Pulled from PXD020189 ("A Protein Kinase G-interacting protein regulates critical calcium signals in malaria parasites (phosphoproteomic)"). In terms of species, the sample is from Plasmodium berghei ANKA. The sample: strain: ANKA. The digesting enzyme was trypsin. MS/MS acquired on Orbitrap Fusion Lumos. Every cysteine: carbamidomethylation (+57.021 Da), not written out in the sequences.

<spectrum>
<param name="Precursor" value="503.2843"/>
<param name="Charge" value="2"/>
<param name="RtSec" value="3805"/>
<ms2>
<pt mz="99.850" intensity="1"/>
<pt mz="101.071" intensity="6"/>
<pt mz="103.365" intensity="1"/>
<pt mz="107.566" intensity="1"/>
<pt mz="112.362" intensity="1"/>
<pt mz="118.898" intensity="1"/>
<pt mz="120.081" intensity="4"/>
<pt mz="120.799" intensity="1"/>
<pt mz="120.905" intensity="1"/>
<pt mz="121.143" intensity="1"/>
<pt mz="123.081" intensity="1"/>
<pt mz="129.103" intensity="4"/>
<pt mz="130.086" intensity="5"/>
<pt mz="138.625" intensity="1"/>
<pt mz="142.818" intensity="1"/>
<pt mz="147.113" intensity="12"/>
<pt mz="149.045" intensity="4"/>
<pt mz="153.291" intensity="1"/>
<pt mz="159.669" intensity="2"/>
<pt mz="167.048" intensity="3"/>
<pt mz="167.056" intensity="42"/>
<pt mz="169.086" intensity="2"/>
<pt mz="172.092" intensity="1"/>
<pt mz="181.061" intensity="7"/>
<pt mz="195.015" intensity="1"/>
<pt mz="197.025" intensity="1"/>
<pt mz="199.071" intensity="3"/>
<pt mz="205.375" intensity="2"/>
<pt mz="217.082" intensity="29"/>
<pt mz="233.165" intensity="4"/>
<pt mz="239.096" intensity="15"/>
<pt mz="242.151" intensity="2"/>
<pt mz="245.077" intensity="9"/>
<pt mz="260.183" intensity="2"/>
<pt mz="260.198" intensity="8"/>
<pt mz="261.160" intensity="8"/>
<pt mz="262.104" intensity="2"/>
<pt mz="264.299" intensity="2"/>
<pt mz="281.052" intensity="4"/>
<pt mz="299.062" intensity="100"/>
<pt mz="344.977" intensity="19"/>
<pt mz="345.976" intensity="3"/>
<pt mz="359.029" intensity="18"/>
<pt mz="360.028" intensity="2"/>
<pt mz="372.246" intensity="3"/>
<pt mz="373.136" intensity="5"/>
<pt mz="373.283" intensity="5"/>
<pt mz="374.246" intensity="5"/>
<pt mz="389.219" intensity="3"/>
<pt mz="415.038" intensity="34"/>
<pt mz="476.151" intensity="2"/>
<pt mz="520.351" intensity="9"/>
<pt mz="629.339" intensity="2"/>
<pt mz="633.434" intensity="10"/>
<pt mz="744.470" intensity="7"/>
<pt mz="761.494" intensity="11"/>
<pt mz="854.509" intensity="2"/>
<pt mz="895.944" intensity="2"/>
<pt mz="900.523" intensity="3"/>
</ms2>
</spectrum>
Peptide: DEQLFLIK
Assignment confidence: 0.99
Modified residues: none
Elemental formula: C47H76N10O14
Theoretical neutral mass: 1004.5542 Da
Cleavages seen: 6 of 7
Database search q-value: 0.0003
Source protein: Dynein heavy chain, putative (PBANKA_0507300, A0A509AIQ6)
Residues: 955-962
Stretches of unproven order: D1-E2
Peaks accounted for: 217.082 a2, 147.113 y1, 761.494 y6, 633.434 y5, 520.351 y4, 245.077 b2, 260.198 y2, 744.470 y6-17, 101.071 imm Q, 130.086 y1-17, 374.246 internal-LFL, 373.283 y3, 373.136 b3, 129.103 y1-18, 120.081 imm F, 389.219 internal-QLF